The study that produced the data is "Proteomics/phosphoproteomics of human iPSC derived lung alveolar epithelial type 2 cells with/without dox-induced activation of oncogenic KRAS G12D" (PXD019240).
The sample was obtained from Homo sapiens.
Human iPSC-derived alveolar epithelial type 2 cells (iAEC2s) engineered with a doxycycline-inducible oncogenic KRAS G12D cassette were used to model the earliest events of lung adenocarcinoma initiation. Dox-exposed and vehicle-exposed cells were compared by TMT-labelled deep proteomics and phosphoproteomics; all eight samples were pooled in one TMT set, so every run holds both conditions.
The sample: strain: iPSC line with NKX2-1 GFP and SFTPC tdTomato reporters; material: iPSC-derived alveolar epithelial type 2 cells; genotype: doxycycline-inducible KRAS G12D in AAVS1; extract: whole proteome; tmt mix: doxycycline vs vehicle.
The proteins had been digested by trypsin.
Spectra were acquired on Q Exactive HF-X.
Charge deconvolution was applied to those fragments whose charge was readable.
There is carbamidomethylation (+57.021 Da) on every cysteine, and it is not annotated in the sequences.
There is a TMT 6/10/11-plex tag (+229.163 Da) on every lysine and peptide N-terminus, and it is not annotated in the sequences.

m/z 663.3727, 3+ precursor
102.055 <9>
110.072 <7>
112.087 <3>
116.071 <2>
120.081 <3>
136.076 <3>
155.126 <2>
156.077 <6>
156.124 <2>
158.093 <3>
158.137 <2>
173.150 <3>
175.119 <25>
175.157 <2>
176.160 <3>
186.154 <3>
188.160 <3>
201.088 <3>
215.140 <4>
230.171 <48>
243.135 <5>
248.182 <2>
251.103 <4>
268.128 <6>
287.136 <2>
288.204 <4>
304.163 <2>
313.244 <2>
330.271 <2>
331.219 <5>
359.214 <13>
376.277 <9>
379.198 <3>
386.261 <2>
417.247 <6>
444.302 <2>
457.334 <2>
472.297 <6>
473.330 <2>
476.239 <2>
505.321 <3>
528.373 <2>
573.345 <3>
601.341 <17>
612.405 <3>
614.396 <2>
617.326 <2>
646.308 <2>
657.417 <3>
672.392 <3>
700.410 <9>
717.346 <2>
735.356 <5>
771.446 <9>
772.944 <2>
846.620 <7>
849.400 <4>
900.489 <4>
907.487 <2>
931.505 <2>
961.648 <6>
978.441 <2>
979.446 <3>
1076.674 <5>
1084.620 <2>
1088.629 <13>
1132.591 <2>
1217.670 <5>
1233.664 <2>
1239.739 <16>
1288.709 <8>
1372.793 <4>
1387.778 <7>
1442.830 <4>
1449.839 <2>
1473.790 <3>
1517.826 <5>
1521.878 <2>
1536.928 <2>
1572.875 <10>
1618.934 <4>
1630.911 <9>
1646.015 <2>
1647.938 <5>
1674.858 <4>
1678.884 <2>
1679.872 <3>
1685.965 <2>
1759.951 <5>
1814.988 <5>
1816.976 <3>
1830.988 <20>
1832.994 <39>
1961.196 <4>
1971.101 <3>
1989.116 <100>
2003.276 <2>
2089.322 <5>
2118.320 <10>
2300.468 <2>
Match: ELEVAEGGKAELER, probability 0.99
Modifications: only the fixed ones; Calculated monoisotopic mass: 1987.0992 Da; Error: -1.5 ppm; Share of listed intensity explained: 33%; Organism: Homo sapiens
Interpreted peaks:
175.119  y1
304.163  y2
417.247  y3
617.326  y5
1088.629  y8
1217.670  y9
1288.709  y10
1387.778  y11
359.214  b1
472.297  b2
601.341  b3
700.410  b4
771.446  b5
900.489  b6
1442.830  b10
158.093  y1-NH3
287.136  y2-NH3
331.219  a1
444.302  a2
573.345  a3
102.055  imm. E
112.087  imm. R-NH3
230.171  whole tag